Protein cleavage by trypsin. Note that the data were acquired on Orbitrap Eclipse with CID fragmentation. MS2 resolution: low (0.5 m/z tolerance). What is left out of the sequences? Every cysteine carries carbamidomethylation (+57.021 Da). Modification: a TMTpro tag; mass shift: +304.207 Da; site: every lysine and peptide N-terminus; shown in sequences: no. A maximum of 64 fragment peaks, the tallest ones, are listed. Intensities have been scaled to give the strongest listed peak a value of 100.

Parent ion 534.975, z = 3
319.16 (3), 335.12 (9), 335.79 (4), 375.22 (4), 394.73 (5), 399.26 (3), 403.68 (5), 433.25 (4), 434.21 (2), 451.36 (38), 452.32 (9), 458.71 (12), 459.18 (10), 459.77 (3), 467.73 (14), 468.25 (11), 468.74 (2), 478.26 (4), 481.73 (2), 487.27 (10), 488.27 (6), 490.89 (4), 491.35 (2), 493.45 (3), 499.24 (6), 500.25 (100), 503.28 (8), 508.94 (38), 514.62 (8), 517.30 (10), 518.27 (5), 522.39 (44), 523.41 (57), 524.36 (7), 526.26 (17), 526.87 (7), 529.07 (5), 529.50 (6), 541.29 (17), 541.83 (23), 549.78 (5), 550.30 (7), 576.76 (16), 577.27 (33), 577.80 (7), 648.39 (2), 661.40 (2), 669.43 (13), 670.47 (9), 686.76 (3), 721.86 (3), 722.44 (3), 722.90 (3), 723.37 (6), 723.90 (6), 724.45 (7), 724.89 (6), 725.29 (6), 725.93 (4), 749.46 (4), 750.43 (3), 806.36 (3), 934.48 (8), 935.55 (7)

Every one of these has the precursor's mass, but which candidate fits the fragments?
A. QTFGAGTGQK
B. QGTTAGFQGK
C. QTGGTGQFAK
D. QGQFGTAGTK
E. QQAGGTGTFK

Best fit: C

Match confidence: 0.99
Fragment assignments: 522.39 y2, 451.36 y1, 577.27 b9 2+, 541.29 b8 2+, 526.26 y8-H2O 2+, 467.73 b7 2+, 669.43 y3, 458.71 b7-H2O 2+, 517.30 b2-NH3, 452.32 y1 isotope, 934.48 b7, 749.46 b5, 478.26 y6 2+, 806.36 b6, 648.39 b4